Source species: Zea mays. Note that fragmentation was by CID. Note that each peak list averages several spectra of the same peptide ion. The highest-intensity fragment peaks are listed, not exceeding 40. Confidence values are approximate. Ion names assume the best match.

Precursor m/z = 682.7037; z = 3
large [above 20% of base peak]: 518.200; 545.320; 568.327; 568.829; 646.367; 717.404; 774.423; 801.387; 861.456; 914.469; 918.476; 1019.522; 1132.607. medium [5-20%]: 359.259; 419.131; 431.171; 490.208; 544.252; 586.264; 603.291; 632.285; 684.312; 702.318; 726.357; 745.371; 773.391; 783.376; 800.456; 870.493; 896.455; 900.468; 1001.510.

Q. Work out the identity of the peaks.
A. y(3) at 359.259, internal-SSDE at 419.131, internal-SDEV at 431.171, y(5) at 545.320, y(6) at 646.367, b(7)-H2O at 684.312, b(7) at 702.318, y(7) at 717.404, a(8) at 773.391, y(8) at 774.423, b(8)-H2O at 783.376, b(8) at 801.387, y(9) at 861.456, b(9)-H2O at 896.455, y(10)-H2O at 900.468, b(9) at 914.469, y(10) at 918.476, y(11)-H2O at 1001.510, y(11) at 1019.522, y(12) at 1132.607

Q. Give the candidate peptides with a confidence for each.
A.
1) GLLSSDEVLLTGSGATADLVK 99%

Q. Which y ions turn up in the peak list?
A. y3, y5, y6, y7, y8, y9, y10, y11 and y12.

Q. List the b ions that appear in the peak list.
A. b7, b8 and b9.

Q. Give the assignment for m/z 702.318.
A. At m/z 702.318 the ion is b(7), which denotes the first 7 residues (GLLSSDE), charge 1+.